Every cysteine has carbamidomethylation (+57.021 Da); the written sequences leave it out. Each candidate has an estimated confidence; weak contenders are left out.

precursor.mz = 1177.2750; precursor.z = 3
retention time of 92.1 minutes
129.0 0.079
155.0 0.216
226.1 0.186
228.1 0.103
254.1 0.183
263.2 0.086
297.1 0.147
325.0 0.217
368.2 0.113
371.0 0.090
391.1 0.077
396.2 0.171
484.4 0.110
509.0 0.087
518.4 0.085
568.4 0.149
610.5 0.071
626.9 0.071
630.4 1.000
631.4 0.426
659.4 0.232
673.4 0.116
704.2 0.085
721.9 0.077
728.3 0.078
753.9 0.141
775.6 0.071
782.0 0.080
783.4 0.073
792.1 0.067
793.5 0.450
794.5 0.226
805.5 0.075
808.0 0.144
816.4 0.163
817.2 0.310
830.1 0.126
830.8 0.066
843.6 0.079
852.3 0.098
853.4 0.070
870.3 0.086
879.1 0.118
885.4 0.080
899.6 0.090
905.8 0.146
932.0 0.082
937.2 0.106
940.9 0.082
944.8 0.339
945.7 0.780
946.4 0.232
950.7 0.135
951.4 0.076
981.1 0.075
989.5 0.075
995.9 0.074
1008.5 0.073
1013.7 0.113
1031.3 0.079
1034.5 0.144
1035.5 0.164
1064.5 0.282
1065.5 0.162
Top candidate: KGTQMLCTNPLTGTPGVAAPATANLGTLYPSADLK
Certainty: 0.90
Also possible: n/a
Modified residues: only the fixed ones | Chemical formula: C153H253N41O50S2 | Theoretical neutral mass: 3528.7956 Da | Mass error: +2.1 ppm | Matched intensity: 32% | Cleavages seen: 8 of 34 | Source protein: DUF3089 domain-containing protein (N4G62_11290, A0ABU5LRQ0) | Location: 273-307 | Residues the ladder does not order: K1-L6, C7-N9, P10-T12, G13-G16, A19-L28, P30-K35
Peak annotations: {"630.4": "y6", "631.4": "y6 iso1", "659.4": "b6", "673.4": "b12^2", "775.6": "y7-18", "793.5": "y7", "794.5": "y7 iso1", "852.3": "y17^2", "879.1": "b17^2", "937.2": "y19^2", "1034.5": "b9", "1064.5": "y10 or y22^2"}

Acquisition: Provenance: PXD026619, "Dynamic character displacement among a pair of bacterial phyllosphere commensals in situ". The study's record names Rhizobium sp. Leaf68 and Sphingomonas sp. Leaf257. Proteolytic enzyme: trypsin. Acquisition: HCD on Orbitrap Fusion. Fragment tolerance: 0.5 m/z.